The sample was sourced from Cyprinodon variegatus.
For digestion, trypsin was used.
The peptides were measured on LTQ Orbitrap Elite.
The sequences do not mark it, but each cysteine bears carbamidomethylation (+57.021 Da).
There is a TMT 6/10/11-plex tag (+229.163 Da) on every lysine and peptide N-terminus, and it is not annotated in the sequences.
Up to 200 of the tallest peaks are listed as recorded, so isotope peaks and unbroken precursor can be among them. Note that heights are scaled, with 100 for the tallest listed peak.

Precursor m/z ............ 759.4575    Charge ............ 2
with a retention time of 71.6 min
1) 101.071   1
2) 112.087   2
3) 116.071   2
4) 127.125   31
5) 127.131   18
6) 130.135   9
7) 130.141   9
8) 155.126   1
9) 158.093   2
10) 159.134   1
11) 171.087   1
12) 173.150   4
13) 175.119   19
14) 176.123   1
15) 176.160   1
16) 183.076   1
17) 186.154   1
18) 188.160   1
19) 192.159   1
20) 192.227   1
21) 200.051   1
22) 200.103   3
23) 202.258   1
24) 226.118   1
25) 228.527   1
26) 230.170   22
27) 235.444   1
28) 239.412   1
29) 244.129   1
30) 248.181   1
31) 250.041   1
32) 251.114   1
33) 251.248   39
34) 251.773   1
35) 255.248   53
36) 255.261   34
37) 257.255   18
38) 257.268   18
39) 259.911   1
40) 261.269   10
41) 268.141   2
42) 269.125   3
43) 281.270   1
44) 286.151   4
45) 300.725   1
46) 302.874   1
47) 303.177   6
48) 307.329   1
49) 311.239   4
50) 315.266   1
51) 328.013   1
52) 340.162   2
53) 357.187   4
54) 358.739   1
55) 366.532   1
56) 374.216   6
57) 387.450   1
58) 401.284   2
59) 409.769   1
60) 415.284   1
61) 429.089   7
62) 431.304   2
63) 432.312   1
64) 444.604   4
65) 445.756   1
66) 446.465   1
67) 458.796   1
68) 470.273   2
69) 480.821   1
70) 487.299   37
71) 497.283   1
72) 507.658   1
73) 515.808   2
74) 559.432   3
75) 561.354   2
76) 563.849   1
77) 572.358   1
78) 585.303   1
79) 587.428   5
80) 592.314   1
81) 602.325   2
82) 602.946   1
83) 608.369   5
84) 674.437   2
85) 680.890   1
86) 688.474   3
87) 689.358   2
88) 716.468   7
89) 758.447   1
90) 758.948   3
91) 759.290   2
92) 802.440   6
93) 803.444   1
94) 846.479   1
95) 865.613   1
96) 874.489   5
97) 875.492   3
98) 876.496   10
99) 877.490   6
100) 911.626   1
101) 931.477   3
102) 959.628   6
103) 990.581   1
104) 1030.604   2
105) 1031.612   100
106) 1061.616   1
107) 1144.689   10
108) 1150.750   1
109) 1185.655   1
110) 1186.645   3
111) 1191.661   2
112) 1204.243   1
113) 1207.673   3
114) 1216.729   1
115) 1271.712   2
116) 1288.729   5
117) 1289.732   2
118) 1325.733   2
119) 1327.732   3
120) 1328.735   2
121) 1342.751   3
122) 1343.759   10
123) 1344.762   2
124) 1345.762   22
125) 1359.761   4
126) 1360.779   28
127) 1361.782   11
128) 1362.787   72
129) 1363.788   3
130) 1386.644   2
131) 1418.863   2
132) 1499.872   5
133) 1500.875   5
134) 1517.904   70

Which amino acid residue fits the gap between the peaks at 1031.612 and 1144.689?
The residue matching the gap of 113.077 is leucine or isoleucine (L/I), residue mass 113.084.

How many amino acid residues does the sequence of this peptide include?
9 residues in total.

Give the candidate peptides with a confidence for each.
KELSDIAQR
Probability correct: 0.99

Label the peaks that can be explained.
imm(Q) = 101.071; imm(R-NH3) = 112.087; reporter ion = 127.125; reporter ion = 127.131; reporter ion = 130.135; reporter ion = 130.141; y1-NH3 = 158.093; y1 = 175.119; y1 M+1 = 176.123; cleaved tag = 230.170; y2-NH3 = 286.151; y2 = 303.177; y3-NH3 = 357.187; y3 = 374.216; b4 2+ = 458.796; y4-NH3 = 470.273; y4 = 487.299; a1 = 559.432; b6-H2O 2+ = 563.849; y5-NH3 = 585.303; b1 = 587.428; y5 = 602.325; b7 2+ = 608.369; a2 = 688.474; y6 = 689.358; b2 = 716.468; y7 = 802.440; y7 M+1 = 803.444; y8 = 931.477; b5 = 1031.612; b6 = 1144.689; parent = 1517.904

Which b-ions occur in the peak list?
b1, b2, b4, b5, b6 and b7.

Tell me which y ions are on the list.
y1, y2, y3, y4, y5, y6, y7 and y8.

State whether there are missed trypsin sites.
The peptide has 1, after K1.

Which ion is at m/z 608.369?
m/z 608.369 corresponds to b7 2+, i.e. the first 7 residues (KELSDIA), charge 2+.